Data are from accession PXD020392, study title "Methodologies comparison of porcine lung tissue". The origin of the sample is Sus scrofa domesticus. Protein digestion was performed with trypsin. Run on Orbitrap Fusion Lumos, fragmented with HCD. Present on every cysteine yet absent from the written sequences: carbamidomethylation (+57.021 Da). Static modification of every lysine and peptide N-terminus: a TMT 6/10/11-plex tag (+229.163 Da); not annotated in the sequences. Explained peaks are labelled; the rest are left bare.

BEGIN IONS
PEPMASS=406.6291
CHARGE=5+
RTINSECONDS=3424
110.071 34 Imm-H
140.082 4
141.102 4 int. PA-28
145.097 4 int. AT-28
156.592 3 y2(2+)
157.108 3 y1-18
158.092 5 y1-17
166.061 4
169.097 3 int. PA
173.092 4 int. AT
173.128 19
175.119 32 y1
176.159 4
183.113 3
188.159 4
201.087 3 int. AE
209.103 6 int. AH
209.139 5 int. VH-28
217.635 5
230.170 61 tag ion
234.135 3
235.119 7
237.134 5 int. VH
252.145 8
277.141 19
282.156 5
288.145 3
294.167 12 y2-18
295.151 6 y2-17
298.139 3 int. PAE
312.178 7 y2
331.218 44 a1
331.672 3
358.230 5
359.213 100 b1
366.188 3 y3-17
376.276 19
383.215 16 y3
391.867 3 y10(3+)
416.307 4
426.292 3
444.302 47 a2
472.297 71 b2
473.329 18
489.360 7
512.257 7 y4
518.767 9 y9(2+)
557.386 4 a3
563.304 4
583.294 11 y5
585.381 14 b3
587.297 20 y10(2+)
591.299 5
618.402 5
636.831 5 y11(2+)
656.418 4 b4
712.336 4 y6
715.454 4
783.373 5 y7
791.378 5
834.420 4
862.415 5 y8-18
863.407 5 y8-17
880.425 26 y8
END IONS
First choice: ELIATVHRPAEAEAHR
Conf.: very strong
PTMs: only the fixed ones
Molecular formula: C85[13C]4H146N27[15N]O26
Backbone bonds with an ion: 15 of 15
Source protein: Flotillin (FLOT2, A0A8D0UCX3)
Position in protein: 232-247
Organism: Sus scrofa
Neutral mass: 2028.109 Da
Stretches of unproven order: none